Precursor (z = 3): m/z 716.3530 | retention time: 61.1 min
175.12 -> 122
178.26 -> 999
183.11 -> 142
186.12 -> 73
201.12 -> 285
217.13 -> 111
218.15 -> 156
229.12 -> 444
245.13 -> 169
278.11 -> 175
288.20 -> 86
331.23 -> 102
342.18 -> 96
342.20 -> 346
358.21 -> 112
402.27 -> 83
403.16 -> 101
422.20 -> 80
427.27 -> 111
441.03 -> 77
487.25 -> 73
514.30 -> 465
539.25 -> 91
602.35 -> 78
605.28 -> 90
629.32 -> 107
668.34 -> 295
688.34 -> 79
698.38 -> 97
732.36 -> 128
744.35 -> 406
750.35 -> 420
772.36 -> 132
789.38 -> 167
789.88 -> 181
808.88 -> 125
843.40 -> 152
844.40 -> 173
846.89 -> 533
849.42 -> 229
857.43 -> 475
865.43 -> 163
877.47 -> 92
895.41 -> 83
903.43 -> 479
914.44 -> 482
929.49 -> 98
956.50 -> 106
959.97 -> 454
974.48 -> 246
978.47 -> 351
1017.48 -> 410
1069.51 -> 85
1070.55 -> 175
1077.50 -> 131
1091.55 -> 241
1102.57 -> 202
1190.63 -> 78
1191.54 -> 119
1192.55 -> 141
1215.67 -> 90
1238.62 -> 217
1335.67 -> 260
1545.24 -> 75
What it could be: {"LHGVSDYAAYNVLDDPELR": "confident"}
Elemental formula: C95H143N25O32 | Share of listed intensity explained: 29% | Bond coverage: 12 of 18 | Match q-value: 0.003 | Measured neutral mass: 2146.037 Da
Identified fragments: 175.12 y1; 288.20 y2; 422.20 b8^2; 514.30 y4; 539.25 b10^2; 629.32 y5; 688.34 y12^2; 744.35 y6; 772.36 b7; 843.40 b8; 857.43 y7; 914.44 b9; 956.50 y8; 1017.48 y18^2; 1070.55 y9; 1077.50 b10; 1191.54 b11; 1192.55 b11 isotope

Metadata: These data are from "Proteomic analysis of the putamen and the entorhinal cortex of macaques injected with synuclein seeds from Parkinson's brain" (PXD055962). Recorded for this sample: organism: Papio (baboon). The digestion used trypsin. Recorded with HCD fragmentation (instrument: Orbitrap Fusion Lumos).